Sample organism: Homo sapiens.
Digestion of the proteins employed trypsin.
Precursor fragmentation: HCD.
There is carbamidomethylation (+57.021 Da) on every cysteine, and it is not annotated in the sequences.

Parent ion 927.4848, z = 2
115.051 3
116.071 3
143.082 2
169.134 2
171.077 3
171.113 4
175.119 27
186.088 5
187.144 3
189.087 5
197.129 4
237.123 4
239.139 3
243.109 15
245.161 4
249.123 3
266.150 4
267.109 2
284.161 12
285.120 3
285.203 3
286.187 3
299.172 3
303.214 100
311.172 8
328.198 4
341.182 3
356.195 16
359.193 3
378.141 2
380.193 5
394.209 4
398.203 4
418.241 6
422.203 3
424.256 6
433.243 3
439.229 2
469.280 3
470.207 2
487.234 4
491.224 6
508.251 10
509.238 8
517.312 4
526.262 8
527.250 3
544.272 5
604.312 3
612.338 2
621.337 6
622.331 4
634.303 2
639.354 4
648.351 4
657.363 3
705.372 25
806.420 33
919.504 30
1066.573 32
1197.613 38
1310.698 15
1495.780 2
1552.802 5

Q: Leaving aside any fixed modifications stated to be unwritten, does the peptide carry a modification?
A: No reportable modification.

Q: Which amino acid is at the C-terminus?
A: The residue is arginine (R).

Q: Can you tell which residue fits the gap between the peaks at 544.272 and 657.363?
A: Difference 113.091, in line with leucine or isoleucine (L/I) (residue mass 113.084).

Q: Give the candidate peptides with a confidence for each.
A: STIGGQIMFLTGMVDKR (firm, 99%)

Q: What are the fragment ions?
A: int. GG at 115.051, b2-H2O at 171.077, int. IG at 171.113, y1 at 175.119, int. GQ at 186.088, b2 at 189.087, int. GGQ at 243.109, b3-H2O at 284.161, y2-H2O at 285.203, y2-NH3 at 286.187, int. GQI at 299.172, y2 at 303.214, b4-H2O at 341.182, int. IGGQ at 356.195, b4 at 359.193, b5-H2O at 398.203, y3 at 418.241, y4 at 517.312, b6-H2O at 526.262, b6-NH3 at 527.250, b6 at 544.272, y5 at 648.351, b7 at 657.363, y6 at 705.372, y7 at 806.420, y8 at 919.504, y9 at 1066.573, y10 at 1197.613, y11 at 1310.698, y13 at 1495.780, y14 at 1552.802

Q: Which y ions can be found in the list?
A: y1, y2, y3, y4, y5, y6, y7, y8, y9, y10, y11, y13 and y14.

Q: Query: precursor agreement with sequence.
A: Against the calculated m/z of 927.4842, the error is +0.6 ppm.

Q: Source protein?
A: Eukaryotic peptide chain release factor GTP-binding subunit ERF3B (GSPT2, Q8IYD1), residues 217 to 233.

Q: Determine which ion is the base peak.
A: The m/z 303.214 peak is y2, meaning the last 2 residues (KR), charge 1+.